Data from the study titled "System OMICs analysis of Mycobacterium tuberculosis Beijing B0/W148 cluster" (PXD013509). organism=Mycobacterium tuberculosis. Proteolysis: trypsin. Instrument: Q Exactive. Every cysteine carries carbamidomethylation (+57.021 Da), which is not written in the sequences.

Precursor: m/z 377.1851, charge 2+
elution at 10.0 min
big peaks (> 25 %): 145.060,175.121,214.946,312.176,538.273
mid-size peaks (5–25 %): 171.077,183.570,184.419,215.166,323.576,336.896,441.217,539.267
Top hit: SGAPEHR
P(correct): 0.99
Modifications: none
Molecular formula: C30H48N12O11
Matched intensity: 67%
Backbone bonds with an ion: 5 of 6
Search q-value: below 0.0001
Protein: Pyridoxal 5'-phosphate synthase subunit PdxS (pdxS, P9WII9)
Position in protein: 246-252
Stretches of unproven order: S1-G2
Matched peaks:
* 145.060 = b_2
* 175.121 = y_1
* 312.176 = y_2
* 441.217 = y_3
* 538.273 = y_4